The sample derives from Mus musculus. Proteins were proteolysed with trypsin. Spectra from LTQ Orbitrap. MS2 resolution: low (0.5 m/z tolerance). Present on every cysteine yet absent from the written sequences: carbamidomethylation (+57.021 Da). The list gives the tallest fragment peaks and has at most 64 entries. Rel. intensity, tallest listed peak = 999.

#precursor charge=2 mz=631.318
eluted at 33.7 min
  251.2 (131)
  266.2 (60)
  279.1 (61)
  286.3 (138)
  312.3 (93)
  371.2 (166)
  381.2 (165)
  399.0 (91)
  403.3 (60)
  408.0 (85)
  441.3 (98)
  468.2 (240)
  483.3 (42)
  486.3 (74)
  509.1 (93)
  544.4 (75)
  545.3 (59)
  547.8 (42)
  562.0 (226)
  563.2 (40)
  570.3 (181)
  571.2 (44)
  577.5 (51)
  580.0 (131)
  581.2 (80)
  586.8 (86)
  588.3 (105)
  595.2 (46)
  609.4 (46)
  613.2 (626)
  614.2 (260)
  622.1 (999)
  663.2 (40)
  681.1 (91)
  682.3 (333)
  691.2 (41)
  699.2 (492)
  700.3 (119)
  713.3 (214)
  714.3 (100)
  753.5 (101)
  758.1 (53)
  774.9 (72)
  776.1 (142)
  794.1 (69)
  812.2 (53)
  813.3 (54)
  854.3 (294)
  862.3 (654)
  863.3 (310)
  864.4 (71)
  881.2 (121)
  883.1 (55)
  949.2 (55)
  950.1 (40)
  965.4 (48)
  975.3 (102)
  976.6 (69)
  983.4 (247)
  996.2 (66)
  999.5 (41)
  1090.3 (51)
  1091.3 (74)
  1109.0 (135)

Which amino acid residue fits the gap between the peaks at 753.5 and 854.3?
A difference of 100.8 is observed; it matches threonine (T), residue mass 101.0.

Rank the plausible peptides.
DYETATLSDIK[+6.0201]
Estimated confidence: near certain, 99%
Could also be: none found

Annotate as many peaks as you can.
a2 at 251.2, y2 at 266.2, b2 at 279.1, y3 at 381.2, b3 at 408.0, y4 at 468.2, b4 at 509.1, b5-H2O at 562.0, b5 at 580.0, p-H2O^2 at 622.1, b6-H2O at 663.2, b6 at 681.1, y6 at 682.3, y7 at 753.5, b7-H2O at 776.1, b7 at 794.1, y8 at 854.3, b8 at 881.2, y9-H2O at 965.4, y9 at 983.4, b9 at 996.2, b10-H2O at 1091.3

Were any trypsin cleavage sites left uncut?
It has none.